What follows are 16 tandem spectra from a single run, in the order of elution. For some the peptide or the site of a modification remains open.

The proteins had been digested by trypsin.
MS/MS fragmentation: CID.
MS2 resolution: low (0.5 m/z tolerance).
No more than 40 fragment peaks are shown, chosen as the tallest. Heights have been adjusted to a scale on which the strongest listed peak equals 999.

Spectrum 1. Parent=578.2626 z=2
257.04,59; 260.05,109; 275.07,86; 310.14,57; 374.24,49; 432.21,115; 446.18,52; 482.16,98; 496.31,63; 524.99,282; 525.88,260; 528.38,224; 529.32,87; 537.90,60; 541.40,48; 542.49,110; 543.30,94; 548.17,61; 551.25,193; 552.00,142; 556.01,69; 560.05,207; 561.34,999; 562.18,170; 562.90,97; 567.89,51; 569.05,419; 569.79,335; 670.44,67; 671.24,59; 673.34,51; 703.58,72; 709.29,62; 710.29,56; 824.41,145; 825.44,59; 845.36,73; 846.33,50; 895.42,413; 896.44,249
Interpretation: VC[Carbamidomethyl]ADGAVGDYK as its M+1 isotope
Chance of being right: 99%
Also possible: nothing close
Backbone bonds with an ion: 6 of 10 | Order not shown by the fragments: G5-V7, G8-D9, Y10-K11
Ions assigned:
prec-H2O 2+: 569.05
y9: 895.42
y9 iso1: 896.44
y10 2+: 528.38
y8: 824.41
b2: 260.05
y4: 482.16
b9: 845.36
y7: 709.29
y8 iso1: 825.44
y2: 310.14
b4: 446.18
b7: 673.34
b9 iso1: 846.33

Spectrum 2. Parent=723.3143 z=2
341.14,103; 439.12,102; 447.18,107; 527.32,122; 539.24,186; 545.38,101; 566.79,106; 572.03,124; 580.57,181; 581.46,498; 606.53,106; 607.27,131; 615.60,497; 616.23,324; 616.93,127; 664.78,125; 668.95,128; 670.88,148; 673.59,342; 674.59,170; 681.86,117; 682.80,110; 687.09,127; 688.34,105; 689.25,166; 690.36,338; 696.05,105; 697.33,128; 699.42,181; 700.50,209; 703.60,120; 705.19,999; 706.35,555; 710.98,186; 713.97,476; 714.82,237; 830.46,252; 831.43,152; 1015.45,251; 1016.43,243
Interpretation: VDSQGQMC[Carbamidomethyl]GSTFK as its M+1 isotope
Chance of being right: 99%
Also possible: nothing close
Backbone bonds with an ion: 6 of 12 | Order not shown by the fragments: S3-Q4, G5-Q6, G9-K13
Ions assigned:
prec-H2O 2+: 713.97
y12 2+: 673.59
y11 2+: 616.23
y7: 830.46
y9: 1015.45
y5: 539.24
y6: 699.42
y7 iso1: 831.43

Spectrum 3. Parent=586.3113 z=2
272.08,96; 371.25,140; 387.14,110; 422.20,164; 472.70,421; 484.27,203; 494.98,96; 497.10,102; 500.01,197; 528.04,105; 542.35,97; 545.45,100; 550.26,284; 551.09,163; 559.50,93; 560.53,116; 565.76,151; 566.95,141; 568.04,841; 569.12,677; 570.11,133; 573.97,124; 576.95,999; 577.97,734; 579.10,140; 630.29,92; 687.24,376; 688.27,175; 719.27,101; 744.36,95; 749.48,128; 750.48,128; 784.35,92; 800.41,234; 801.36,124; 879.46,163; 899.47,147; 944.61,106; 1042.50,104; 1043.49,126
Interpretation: TAVVIGDQPDR as its M+1 isotope
Chance of being right: 99%
Also possible: nothing close
Backbone bonds with an ion: 6 of 10 | Order not shown by the fragments: T1-A2, D7-Q8, P9-R11
Ions assigned:
prec-H2O 2+: 576.95
y6: 687.24
y7: 800.41
b5: 484.27
y9 2+: 500.01
y6 iso1: 688.27
y8: 899.47
b4: 371.25
y7 iso1: 801.36
y3: 387.14
b3: 272.08
y5: 630.29
b8: 784.35

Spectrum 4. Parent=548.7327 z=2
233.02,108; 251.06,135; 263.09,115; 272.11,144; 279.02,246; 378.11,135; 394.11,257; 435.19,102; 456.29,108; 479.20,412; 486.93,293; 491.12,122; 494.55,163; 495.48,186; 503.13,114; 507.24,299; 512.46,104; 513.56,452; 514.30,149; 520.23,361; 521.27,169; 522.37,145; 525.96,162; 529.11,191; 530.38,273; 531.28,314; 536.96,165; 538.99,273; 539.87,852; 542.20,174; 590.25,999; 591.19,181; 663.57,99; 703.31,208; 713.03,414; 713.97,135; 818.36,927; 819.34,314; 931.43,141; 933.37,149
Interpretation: YDDISEHAF
Chance of being right: 99%
Also possible: nothing close
Backbone bonds with an ion: 6 of 8 | Peptide ends: one end was not made by the enzyme | Order not shown by the fragments: E6-A8
Ions assigned:
y5: 590.25
y7: 818.36
prec-H2O 2+: 539.87
y7 iso1: 819.34
b4: 507.24
b3: 394.11
b2: 279.02
y6: 703.31
y5 iso1: 591.19
y8: 933.37
b8: 931.43
a2: 251.06
y4: 503.13

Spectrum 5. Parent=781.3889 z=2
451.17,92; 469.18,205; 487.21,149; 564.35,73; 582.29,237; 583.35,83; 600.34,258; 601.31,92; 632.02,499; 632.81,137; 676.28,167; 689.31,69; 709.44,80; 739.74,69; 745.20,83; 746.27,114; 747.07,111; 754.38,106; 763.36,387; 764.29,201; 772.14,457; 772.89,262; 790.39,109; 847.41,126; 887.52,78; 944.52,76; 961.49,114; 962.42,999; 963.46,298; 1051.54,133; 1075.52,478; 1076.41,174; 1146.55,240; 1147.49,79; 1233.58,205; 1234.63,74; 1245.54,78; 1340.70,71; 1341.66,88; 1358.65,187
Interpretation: GSALSALN[Deamidated]GTNEEIGK
Chance of being right: 99%
Also possible: nothing close
Backbone bonds with an ion: 10 of 15 | Order not shown by the fragments: G1-S2, A3-L4, N11-E13, G15-K16
Ions assigned:
y9: 962.42
y10: 1075.52
prec-H2O 2+: 772.14
y9 iso1: 963.46
b7: 600.34
y11: 1146.55
b7-H2O: 582.29
y12: 1233.58
b6-H2O: 469.18
b14: 1358.65
y10 iso1: 1076.41
b6: 487.21
y8: 847.41
y7: 790.39
b9-H2O: 754.38
b7 iso1: 601.31
b14-NH3: 1341.66
b7-H2O iso1: 583.35
y14 2+: 709.44
y11 iso1: 1147.49
b13: 1245.54
y9-H2O: 944.52
y12 iso1: 1234.63
b14-H2O: 1340.70
y6: 689.31

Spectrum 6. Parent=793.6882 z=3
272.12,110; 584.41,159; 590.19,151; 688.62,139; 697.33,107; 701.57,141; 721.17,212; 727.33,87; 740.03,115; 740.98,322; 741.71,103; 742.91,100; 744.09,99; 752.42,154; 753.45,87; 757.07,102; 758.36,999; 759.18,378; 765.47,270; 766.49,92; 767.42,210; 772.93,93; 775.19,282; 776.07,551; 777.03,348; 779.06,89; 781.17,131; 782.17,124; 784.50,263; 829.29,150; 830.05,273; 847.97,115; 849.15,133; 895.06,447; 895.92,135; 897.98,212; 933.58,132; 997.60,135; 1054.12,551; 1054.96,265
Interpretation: SDC[Carbamidomethyl]QVMQQQC[Carbamidomethyl]C[Carbamidomethyl]QQLAQIPR as its M+1 isotope
Chance of being right: 90%
Also possible: nothing close
Backbone bonds with an ion: 9 of 18 | Order not shown by the fragments: S1-V5, Q9-Q13, P18-R19
Ions assigned:
b17 2+: 1054.12
y14 2+: 895.06
y12 2+: 765.47
b6: 721.17
b14 2+: 897.98
y5: 584.41
b5: 590.19
y13 2+: 829.29
y11 2+: 701.57
b16 2+: 997.60
b7: 849.15
b15 2+: 933.58
y2: 272.12
y6: 697.33

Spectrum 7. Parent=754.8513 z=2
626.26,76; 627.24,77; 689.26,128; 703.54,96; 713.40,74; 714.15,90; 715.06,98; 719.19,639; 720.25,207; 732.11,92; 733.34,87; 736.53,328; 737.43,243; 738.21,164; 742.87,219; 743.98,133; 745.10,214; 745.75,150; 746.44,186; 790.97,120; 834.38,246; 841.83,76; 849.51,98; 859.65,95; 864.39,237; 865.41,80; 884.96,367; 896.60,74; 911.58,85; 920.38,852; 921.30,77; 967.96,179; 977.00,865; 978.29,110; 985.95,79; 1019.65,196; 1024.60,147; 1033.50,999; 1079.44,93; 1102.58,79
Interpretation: DNAETISELEGMAK as its M+1 isotope
Chance of being right: 60%
Also possible: nothing close
Ions assigned:
y8: 864.39
y8 iso1: 865.41
b10: 1102.58
b6-NH3: 627.24
b6-H2O: 626.26
b7-H2O: 713.40

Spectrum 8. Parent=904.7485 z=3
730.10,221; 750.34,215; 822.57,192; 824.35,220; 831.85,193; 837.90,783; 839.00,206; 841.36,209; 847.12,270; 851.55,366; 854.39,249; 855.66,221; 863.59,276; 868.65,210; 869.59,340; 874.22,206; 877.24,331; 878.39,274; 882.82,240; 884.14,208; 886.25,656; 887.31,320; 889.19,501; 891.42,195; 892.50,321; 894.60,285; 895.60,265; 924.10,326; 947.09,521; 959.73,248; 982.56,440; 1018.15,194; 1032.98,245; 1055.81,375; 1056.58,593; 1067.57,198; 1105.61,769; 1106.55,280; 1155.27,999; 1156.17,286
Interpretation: MDGVVVFADDSNVHSMELFDEVQK as its M+1 isotope
Chance of being right: 90%
Also possible: nothing close
Backbone bonds with an ion: 6 of 23 | Order not shown by the fragments: M1-V4, S11-K24
Ions assigned:
y20 2+: 1155.27
y19 2+: 1105.61
y16 2+: 947.09
y17 2+: 982.56
y18 2+: 1055.81
y14 2+: 831.85

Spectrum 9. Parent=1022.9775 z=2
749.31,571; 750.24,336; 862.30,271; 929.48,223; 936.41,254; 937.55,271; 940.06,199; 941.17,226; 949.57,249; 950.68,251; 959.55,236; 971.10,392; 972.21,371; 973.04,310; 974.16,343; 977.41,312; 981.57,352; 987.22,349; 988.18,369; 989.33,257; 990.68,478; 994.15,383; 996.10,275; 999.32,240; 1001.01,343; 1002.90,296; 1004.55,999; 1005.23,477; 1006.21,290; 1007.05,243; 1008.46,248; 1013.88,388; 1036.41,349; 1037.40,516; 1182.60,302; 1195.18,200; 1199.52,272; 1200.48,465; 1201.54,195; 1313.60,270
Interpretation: EDMLNQLYSSISSQSNAR as its M+2 isotope
Chance of being right: 70%
Also possible: nothing close
Ions assigned:
y7: 749.31
y10: 1036.41
y7 iso1: 750.24
y11: 1199.52
y8: 862.30
y9: 949.57

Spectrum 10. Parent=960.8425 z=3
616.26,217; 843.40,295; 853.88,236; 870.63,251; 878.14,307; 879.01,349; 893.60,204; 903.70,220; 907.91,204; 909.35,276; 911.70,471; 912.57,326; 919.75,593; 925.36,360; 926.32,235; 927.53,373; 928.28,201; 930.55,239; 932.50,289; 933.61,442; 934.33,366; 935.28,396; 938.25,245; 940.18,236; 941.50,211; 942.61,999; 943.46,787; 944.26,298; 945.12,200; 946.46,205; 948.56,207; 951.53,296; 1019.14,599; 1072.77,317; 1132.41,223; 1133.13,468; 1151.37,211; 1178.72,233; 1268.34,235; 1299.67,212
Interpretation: IVAIQYGTGAISGYVSQDNVQVGDVVVK as its M+1 isotope
Chance of being right: 60%
Also possible: nothing close
Ions assigned:
y9: 942.61
b20 2+: 1019.14
y8: 843.40
y16 2+: 853.88
b25 2+: 1268.34
b18-H2O 2+ or b9: 903.70
y6: 616.26
y12: 1299.67

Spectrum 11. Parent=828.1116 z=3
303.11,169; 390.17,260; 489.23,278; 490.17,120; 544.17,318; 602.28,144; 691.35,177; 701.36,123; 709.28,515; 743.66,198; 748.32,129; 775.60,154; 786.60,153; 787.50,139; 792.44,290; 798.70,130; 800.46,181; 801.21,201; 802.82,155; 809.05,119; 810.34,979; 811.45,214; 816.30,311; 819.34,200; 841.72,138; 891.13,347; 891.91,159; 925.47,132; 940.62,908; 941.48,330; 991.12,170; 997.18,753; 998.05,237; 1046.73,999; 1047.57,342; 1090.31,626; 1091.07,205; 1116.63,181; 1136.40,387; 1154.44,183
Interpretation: LTVEPAAGGEQTVIEADVVLVSAGR as its M+1 isotope
Chance of being right: 90%
Also possible: nothing close
Backbone bonds with an ion: 9 of 24 | Order not shown by the fragments: L1-E10, Q11-T12, V13-E15, A16-D17, A23-R25
Ions assigned:
b21 2+: 1046.73
b19 2+: 940.62
b20 2+: 997.18
b22 2+: 1090.31
b18 2+: 891.13
y5: 489.23
y4: 390.17
b12: 1154.44
b23-H2O 2+: 1116.63
y8: 800.46
y3: 303.11
y6: 602.28
b17 2+: 841.72
b10: 925.47
b15 2+: 748.32
y7: 701.36
y5 iso1: 490.17

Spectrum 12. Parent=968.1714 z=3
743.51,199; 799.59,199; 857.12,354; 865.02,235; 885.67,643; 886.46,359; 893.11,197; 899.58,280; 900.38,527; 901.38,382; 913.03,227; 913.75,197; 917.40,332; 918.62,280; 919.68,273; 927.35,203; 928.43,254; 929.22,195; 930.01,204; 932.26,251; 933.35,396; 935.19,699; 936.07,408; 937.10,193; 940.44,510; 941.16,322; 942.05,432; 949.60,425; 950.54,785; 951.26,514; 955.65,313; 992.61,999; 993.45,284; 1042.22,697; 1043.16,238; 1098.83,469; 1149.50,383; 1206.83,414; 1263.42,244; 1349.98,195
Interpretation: GFN[Deamidated]GLDTLVDVGGGIGATVGAITAHYPTVK as its M+1 isotope
Chance of being right: 90%
Also possible: nothing close
Backbone bonds with an ion: 10 of 29 | Order not shown by the fragments: G1-G4, G13-I15, G16-K30
Ions assigned:
y21 2+: 992.61
y20 2+: 935.19
y22 2+: 1042.22
y19 2+: 885.67
y23 2+: 1098.83
y25 2+: 1206.83
y24 2+: 1149.50
y18 2+: 857.12
y26 2+: 1263.42
y15 2+: 743.51

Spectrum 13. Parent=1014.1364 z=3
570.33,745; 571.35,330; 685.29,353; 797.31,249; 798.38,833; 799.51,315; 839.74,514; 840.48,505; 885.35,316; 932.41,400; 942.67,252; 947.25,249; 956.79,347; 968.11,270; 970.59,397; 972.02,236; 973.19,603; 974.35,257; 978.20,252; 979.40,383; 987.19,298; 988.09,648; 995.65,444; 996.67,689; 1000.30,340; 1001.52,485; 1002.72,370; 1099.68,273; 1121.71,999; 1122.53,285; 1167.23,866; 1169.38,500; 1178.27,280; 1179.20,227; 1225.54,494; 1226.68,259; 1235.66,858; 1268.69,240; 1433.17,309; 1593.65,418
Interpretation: C[Carbamidomethyl]LGLQLPFSDEADFSEMVDSPMPQGLR as its M+1 isotope
Chance of being right: 90%
Also possible: nothing close
Backbone bonds with an ion: 7 of 26 | Order not shown by the fragments: C1-L6, P7-M17, P21-M22, P23-L26
Ions assigned:
b20 2+: 1121.71
b22 2+: 1235.66
y7: 798.38
y5: 570.33
y14 or b14: 1593.65
b6: 685.29
y9: 1000.30
y5 iso1: 571.35
y8: 885.35
y7 iso1: 799.51
b26 2+: 1433.17
y21 2+: 1178.27
y10: 1099.68
y14 2+ or b14 2+: 797.31

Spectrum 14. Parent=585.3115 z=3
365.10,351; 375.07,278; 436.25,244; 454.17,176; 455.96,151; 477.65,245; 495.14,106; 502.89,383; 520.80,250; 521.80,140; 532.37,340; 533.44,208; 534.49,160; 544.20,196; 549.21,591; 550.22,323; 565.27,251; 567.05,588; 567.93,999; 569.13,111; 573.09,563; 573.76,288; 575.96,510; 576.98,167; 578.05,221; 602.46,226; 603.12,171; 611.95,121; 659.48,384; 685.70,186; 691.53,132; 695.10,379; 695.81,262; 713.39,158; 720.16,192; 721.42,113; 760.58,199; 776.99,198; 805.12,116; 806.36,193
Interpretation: NSLATLLSFGEAIAMSK as its M+1 isotope
Chance of being right: 99%
Also possible: nothing close
Backbone bonds with an ion: 9 of 16 | Order not shown by the fragments: N1-L3, A4-L7, S8-F9, S16-K17
Ions assigned:
y5: 549.21
b11 2+: 567.05
b13 2+: 659.48
b10 2+: 502.89
b14 2+: 695.10
y3: 365.10
y10 2+: 520.80
y4: 436.25
b15 2+: 760.58
y8: 806.36
y14 2+: 720.16
b7: 713.39

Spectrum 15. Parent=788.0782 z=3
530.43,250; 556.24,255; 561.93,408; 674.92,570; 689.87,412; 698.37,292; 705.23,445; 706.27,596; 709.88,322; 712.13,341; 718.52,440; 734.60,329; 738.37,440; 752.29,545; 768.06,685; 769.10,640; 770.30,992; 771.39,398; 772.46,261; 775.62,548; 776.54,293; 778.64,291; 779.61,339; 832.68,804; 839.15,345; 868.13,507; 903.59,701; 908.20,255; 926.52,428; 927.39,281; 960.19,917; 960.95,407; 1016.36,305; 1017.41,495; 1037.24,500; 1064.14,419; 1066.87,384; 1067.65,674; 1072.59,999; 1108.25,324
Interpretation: DLTIIAAEVGEEGQEYLQLAAK as its M+1 isotope
Chance of being right: 90%
Also possible: nothing close
Backbone bonds with an ion: 12 of 21 | Order not shown by the fragments: D1-I4, E11-E15, Y16-L17, Q18-L19
Ions assigned:
b20 2+: 1072.59
y18 2+: 960.19
y15 2+: 832.68
y17 2+: 903.59
y14 2+: 768.06
y16 2+: 868.13
b19 2+: 1037.24
y13 2+: 718.52
b9: 926.52
y12 2+: 689.87
b21 2+: 1108.25
b7: 698.37
b15 2+: 778.64
b9 iso1: 927.39
b5: 556.24
y5: 530.43

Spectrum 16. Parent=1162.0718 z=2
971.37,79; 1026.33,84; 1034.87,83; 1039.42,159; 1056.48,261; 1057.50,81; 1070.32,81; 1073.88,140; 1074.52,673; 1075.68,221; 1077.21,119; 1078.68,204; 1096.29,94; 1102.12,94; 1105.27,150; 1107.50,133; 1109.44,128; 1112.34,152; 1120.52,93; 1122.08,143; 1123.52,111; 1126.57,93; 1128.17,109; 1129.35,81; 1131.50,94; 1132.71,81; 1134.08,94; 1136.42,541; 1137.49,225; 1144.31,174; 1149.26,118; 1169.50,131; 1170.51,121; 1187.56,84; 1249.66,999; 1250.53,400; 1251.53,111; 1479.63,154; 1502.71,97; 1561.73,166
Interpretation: VNSLTSIETELPFSYYSLPY
Chance of being right: 60%
Also possible: nothing close
Ions assigned:
y10: 1249.66
b10: 1074.52
y9: 1136.42
y10 iso1: 1250.53
b10-H2O: 1056.48
y9 iso1: 1137.49
b10 iso1: 1075.68
y8: 1039.42
y12: 1479.63
b11-H2O: 1169.50
b11: 1187.56